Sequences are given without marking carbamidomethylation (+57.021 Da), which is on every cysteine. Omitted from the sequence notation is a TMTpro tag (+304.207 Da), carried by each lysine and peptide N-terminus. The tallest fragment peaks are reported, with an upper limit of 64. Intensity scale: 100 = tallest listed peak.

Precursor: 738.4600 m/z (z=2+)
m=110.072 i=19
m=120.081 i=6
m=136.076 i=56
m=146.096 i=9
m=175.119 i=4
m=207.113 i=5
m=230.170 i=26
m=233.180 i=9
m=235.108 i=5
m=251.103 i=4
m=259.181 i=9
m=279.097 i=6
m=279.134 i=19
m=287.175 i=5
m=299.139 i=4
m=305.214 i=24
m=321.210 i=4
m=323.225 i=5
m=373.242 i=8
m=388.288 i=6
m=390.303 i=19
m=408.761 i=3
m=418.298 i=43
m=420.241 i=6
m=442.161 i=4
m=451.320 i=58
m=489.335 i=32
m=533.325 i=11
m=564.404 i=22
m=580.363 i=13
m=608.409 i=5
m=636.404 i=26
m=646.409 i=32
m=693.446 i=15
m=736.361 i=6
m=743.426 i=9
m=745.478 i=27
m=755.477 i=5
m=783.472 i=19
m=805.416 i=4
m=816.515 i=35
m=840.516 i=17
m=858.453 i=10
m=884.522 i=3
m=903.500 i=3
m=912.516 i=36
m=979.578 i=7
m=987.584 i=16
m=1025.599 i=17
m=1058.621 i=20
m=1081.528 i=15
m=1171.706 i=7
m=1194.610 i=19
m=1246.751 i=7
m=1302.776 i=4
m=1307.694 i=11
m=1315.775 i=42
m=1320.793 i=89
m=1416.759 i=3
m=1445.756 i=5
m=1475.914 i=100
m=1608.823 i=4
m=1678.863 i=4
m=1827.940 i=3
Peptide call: LAFFEIK [confident]
Precursor mass error: +0.7 ppm; Intensity explained: 45%; Bonds covered: 6 of 6; Protein match: Vacuolar protein sorting-associated protein 13C (VPS13C, A0A9F5N3C1); Residues: 2880-2886; Neutral mass: 1474.905 Da; Order not shown by the fragments: none
Peak identities: 451.32 is y(1); 564.40 is y(2); 693.45 is y(3); 840.52 is y(4); 987.58 is y(5); 1058.62 is y(6); 418.30 is b(1); 489.34 is b(2); 636.40 is b(3); 783.47 is b(4); 912.52 is b(5); 1025.60 is b(6); 390.30 is a(1); 608.41 is a(3); 755.48 is a(4); 884.52 is a(5); 1475.91 is p; 120.08 is Imm-F; 305.21 is tag ion

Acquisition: Species sampled: Python bivittatus. enzyme=trypsin. The data come from Q Exactive HF-X. The peak lists were processed by MaxQuant, which moves fragments of known charge to their 1+ m/z.